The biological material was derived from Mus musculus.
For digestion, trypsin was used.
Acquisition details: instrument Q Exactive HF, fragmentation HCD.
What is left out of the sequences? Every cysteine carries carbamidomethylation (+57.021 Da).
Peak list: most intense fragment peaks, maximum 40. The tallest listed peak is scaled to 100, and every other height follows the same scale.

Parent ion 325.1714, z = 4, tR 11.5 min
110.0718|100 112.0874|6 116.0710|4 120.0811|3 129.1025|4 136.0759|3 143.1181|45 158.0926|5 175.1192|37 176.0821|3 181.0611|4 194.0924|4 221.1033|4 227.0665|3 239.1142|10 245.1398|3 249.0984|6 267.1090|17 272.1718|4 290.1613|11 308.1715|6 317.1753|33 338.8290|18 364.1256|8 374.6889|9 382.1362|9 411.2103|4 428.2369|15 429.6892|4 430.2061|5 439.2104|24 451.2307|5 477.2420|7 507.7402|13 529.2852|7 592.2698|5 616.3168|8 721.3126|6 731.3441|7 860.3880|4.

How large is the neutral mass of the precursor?
Mass (neutral) 1296.656 Da, computed as (m/z − 1.00728) × 4.

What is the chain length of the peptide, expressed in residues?
A total of 11 residues.

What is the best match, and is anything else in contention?
LGIHEDSTNRR
Assignment confidence: 0.99

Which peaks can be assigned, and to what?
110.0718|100 [Imm-H] 112.0874|6 [Imm-R-NH3] 116.0710|4 [unknown] 120.0811|3 [unknown] 129.1025|4 [unknown] 136.0759|3 [unknown] 143.1181|45 [a2] 158.0926|5 [y1-NH3] 175.1192|37 [y1] 176.0821|3 [unknown] 181.0611|4 [unknown] 194.0924|4 [unknown] 221.1033|4 [unknown] 227.0665|3 [unknown] 239.1142|10 [internal HE-CO] 245.1398|3 [unknown] 249.0984|6 [internal HE-H2O] 267.1090|17 [internal HE] 272.1718|4 [unknown] 290.1613|11 [unknown] 308.1715|6 [y5-H2O++] 317.1753|33 [y5++] 338.8290|18 [y8+++] 364.1256|8 [internal HED-H2O] 374.6889|9 [y6++] 382.1362|9 [internal HED] 411.2103|4 [unknown] 428.2369|15 [y3-NH3] 429.6892|4 [unknown] 430.2061|5 [y7-H2O++] 439.2104|24 [y7++] 451.2307|5 [unknown] 477.2420|7 [unknown] 507.7402|13 [y8++] 529.2852|7 [y4-NH3] 592.2698|5 [unknown] 616.3168|8 [y5-NH3] 721.3126|6 [unknown] 731.3441|7 [y6-NH3] 860.3880|4 [y7-NH3].

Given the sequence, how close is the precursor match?
The calculated m/z equals 325.1706; accordingly, the error equals +2.3 ppm.

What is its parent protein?
Heat shock protein HSP 90-beta (Hsp90ab1, P11499), residues 439 to 449.

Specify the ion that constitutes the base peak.
At m/z 110.0718: Imm-H, corresponding to the immonium ion of histidine.